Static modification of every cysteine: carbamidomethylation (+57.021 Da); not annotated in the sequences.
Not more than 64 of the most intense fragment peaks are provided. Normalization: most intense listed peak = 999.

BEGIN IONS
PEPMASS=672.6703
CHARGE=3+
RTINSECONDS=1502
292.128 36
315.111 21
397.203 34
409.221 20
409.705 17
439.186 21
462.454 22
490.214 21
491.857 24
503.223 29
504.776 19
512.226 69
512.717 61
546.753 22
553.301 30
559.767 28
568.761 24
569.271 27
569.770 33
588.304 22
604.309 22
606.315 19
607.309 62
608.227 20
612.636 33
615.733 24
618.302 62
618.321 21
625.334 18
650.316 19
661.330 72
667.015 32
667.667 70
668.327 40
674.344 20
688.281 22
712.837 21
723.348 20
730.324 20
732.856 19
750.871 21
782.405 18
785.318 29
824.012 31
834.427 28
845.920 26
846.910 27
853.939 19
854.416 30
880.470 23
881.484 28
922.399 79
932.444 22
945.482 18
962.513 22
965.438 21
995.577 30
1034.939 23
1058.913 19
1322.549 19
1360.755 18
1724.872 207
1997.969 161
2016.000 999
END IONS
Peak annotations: 397.203 (y3); 553.301 (y5); 668.327 (y6); 880.470 (y8); 834.427 (y16 2+); 1724.872 (y17); 292.128 (b2); 785.318 (b8); 922.399 (b9); 512.226 (b10 2+); 568.761 (b11 2+); 618.302 (b12 2+); 650.316 (y6-H2O); 853.939 (y17-H2O 2+); 854.416 (y17-NH3 2+); 503.223 (b10-H2O 2+); 559.767 (b11-H2O 2+); 723.348 (b14-H2O 2+); 2016.000 (precursor); 409.221 (int(GHTL))
Hits:
1) YQGGHNAGHTLVIDGVSYK (secure, 99%)
PTMs: none | Elemental formula: C89H134N26O28 | Calculated monoisotopic mass: 2014.9861 Da | Error: +1.5 ppm | Explained intensity: 58% | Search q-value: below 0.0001 | Source protein: Adenylosuccinate synthetase (purA, P0C115) | Location: 33-51 | Organism: Brucella abortus

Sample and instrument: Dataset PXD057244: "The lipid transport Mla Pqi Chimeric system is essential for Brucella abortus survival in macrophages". The sample analysed here came from Brucella abortus. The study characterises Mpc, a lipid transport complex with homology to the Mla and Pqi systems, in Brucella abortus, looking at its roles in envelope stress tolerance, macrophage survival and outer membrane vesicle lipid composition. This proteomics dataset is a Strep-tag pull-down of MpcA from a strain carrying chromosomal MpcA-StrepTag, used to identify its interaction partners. Sample conditions: material: cell lysate; extract: Strep-tag affinity pull-down of MpcA (MagStrep XT beads). Cleavage enzyme: trypsin. The instrument was timsTOF Pro.